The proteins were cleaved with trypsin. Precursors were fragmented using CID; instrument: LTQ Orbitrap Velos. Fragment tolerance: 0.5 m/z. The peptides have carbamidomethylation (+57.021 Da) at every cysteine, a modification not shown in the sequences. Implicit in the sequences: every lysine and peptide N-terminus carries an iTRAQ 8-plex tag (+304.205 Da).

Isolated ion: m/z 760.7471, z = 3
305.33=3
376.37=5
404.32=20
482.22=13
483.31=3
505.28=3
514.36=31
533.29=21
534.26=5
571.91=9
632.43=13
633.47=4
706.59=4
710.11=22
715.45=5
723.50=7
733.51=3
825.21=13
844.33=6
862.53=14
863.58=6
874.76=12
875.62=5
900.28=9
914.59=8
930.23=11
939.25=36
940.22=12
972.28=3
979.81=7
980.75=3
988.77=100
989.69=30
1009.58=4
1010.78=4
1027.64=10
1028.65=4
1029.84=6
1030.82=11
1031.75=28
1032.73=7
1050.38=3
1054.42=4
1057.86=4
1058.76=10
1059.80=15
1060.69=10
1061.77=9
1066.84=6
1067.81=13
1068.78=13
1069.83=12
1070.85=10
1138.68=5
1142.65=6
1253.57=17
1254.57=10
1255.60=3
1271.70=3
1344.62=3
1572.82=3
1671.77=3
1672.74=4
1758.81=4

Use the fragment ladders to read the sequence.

A precursor at m/z 760.7471 with charge 3+ means a neutral mass of 2279.219 Da.

y series, C-terminal end first, starting from the mass of water plus a proton (19.018):
y ion 482.22: +463.20 = an unread stretch
y ion 914.59: +432.37 = K(+304.21)
y ion 1027.64: +113.05 = L/I
y ion 1142.65: +115.01 = D
y ion 1271.70: +129.05 = E
The gap from the last y ion to the whole peptide (MH+) is 1008.53, which corresponds to an unread stretch

Reading the b ions from the N-terminus, with a proton (1.007) as the start:
b1 404.32: +403.31 = V with the terminal +304.21
b2 533.29: +128.97 = E
b3 632.43: +99.14 = V
b4 733.51: +101.08 = T
b5 862.53: +129.02 = E
b7 1138.68: +276.15 = a gap (could be E + F, or E + M(+15.99), or L/I + Y, in either order)
b8 1253.57: +114.89 = D

b 862.53 plus y 1271.70 differs from the neutral mass plus two protons by 147.00 = F

Combined: VEVTEFEDLK<463.20>. These steps give only the mass of each gap. Any L could be I.

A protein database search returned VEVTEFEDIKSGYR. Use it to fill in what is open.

- SGYR: calculated 463.218, observed 463.20
Whole peptide: calculated 2279.226 Da, measured 2279.219.

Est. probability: 0.99
Peaks accounted for: 939.25 y13++ | 514.36 y6++ | 710.11 y9++ | 533.29 b2 | 404.32 b1 | 1253.57 b8 | 862.53 b5 | 825.21 y11++ | 482.22 y4 | 632.43 b3 | 874.76 y12++ | 930.23 y13-H2O++ | 1254.57 b8 isotope | 1027.64 y6 | 571.91 y7++ | 900.28 b10++ | 914.59 y5 | 863.58 b5 isotope | 1142.65 y7 | 376.37 a1 | 1138.68 b7 | 715.45 b4-H2O | 534.26 b2 isotope | 1028.65 y6 isotope | 633.47 b3 isotope | 1271.70 y8 | 733.51 b4 | 483.31 y4 isotope | 972.28 b12++